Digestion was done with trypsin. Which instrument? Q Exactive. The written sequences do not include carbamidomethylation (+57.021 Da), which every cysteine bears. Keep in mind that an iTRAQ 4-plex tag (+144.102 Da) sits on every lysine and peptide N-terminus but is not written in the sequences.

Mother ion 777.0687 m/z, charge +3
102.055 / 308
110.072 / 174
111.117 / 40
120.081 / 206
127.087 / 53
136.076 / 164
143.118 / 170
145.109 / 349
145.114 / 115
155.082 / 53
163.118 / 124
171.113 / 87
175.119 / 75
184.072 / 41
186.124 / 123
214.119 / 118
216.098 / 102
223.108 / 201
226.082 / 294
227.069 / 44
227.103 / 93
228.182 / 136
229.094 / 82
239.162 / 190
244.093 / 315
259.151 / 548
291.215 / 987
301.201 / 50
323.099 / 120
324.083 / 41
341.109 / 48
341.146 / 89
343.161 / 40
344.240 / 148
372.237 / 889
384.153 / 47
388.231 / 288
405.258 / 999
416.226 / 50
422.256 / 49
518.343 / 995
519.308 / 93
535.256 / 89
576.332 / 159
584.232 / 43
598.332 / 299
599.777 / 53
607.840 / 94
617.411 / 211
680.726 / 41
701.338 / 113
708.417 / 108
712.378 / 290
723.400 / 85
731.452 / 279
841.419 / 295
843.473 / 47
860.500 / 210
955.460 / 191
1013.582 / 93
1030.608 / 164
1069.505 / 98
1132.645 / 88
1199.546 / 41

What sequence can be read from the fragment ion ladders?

Charge 3+ and m/z 777.0687 put the neutral mass of the precursor at 2328.184 Da.

y series, C-terminal end first, starting from the mass of water plus a proton (19.018):
y1 291.215: +272.197 = K(+144.10)
y2 405.258: +114.043 = N
y3 518.343: +113.085 = L/I
y4 617.411: +99.068 = V
y5 731.452: +114.041 = N
y6 860.500: +129.048 = E
y8 1030.608: +170.108 = perhaps A + V, or G + L/I (order unknown)
The whole peptide (MH+) lies 1298.58 above the last y ion, matching a gap, not read here

The b series is read from the N-terminus and starts from a proton (1.007):
b1 259.151: +258.144 = N with the terminal +144.10
b2 372.237: +113.086 = L/I
b4 598.332: +226.095 = perhaps E + P (order unknown)
b5 712.378: +114.046 = N
b6 841.419: +129.041 = E
b7 955.460: +114.041 = N
b8 1069.505: +114.045 = N

b 1069.505 plus y 1030.608 differs from the neutral mass plus two protons by 230.09 = perhaps E + T (order unknown)

That gives NL<gap 226.095>NENN<gap 230.09><gap 170.108>ENVLNK; these steps do not settle the rest. L = Leu or Ile.

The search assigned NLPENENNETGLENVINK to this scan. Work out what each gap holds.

226.095: PE, 226.095 by calculation
230.09: ET, 230.090 by calculation
170.108: GL, 170.106 by calculation
The whole peptide comes to 2328.180 Da, against 2328.184 measured.

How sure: 99%
Fragment matches: 102.06 -> imm. E, 143.12 -> internal-GL-CO, 145.11 -> cleaved tag, 171.11 -> internal-GL, 186.12 -> internal-NV-CO, 214.12 -> internal-NV, 216.10 -> internal-EN-CO, 226.08 -> internal-EN-H2O, 227.10 -> internal-PE, 229.09 -> internal-NN, 244.09 -> internal-EN, 259.15 -> b(1), 291.22 -> y(1), 341.15 -> internal-PEN, 343.16 -> internal-ENV, 344.24 -> a(2), 372.24 -> b(2), 388.23 -> y(2)-NH3, 405.26 -> y(2), 518.34 -> y(3), 584.23 -> internal-PENEN, 598.33 -> b(4), 617.41 -> y(4), 712.38 -> b(5), 731.45 -> y(5), 841.42 -> b(6), 843.47 -> y(6)-NH3, 860.50 -> y(6), 955.46 -> b(7), 1013.58 -> y(8)-NH3, 1030.61 -> y(8), 1069.51 -> b(8)